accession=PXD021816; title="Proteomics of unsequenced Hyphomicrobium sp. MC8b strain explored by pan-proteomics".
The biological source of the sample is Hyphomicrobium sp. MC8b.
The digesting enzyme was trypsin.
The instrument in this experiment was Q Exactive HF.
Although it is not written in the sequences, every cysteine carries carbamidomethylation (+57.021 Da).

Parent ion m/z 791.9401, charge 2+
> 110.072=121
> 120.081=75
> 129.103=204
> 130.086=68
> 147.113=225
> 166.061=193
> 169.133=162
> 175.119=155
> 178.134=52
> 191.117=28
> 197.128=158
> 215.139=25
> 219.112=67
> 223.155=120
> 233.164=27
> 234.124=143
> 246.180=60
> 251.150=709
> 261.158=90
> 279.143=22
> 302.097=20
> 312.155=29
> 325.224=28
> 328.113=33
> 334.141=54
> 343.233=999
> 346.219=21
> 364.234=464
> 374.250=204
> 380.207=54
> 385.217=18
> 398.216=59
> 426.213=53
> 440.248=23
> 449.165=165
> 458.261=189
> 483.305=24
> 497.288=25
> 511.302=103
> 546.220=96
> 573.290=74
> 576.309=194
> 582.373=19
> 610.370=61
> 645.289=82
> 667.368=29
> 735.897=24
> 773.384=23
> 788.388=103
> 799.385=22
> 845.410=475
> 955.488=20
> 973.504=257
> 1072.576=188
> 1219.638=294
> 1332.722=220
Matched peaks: 110.072 is imm H; 120.081 is imm F; 175.119 is y1; 223.155 is a2; 233.164 is internal LF-CO; 251.150 is b2; 261.158 is internal LF; 346.219 is b3-H2O; 364.234 is b3; 374.250 is y3; 398.216 is internal HLF; 483.305 is a4; 497.288 is internal HLFV; 511.302 is b4; 576.309 is y5; 582.373 is a5; 610.370 is b5; 788.388 is y7; 845.410 is y8; 955.488 is y9-H2O; 973.504 is y9; 1072.576 is y10; 1219.638 is y11; 1332.722 is y12
Sequence: IHLFVKGPDSDAKR
Match confidence: 99%
Formula: C71H115N21O20 | Theoretical neutral mass: 1581.8627 Da | Mass error: +1.8 ppm | Intensity explained: 54% | Backbone bonds with an ion: 9 of 13 | From protein: Methenyltetrahydromethanopterin cyclohydrolase (mch, N0BBM5) | Location: 241-254 | Observed mass: 1581.866 Da | Order taken from the database: I1-H2, P8-D9, S10-D11, A12-K13